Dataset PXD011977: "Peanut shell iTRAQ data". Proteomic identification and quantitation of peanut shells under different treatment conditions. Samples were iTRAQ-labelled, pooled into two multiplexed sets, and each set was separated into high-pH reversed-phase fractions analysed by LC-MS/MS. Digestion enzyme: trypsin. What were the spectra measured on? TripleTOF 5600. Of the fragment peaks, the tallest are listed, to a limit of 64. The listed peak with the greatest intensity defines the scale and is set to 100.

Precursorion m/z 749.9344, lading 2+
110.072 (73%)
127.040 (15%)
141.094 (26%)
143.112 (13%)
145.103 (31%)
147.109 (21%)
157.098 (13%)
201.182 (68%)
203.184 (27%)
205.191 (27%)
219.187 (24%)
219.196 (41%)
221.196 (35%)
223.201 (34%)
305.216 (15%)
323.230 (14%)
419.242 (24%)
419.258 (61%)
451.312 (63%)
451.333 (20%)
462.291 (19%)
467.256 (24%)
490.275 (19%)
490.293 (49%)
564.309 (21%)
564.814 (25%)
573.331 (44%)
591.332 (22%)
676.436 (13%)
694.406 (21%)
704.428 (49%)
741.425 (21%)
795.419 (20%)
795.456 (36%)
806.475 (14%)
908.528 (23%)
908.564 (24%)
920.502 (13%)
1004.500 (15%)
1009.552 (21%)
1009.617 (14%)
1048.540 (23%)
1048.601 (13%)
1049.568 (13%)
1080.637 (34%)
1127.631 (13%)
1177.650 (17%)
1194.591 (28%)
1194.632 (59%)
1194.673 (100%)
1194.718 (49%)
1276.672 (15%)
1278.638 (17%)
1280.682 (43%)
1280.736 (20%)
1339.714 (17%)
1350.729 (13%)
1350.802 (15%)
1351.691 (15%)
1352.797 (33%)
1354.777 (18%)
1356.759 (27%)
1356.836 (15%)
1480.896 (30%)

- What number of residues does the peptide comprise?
  8 residues long.

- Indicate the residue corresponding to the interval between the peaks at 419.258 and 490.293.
  Measured gap 71.035 versus residue mass 71.037: a match to alanine (A).

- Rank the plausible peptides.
  - (itraq8)-NATLTNEK(itraq8), probability 0.99

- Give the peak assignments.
  451.312: y1, 419.258: b1, 490.293: b2, 704.428: b4, 573.331: b3-H2O, 795.456: y4, 1080.637: y7, 1048.540: b7, 908.528: y5, 591.332: b3, 694.406: y3, 741.425: p-NH3^2, 462.291: a2

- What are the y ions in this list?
  y1, y3, y4, y5 and y7.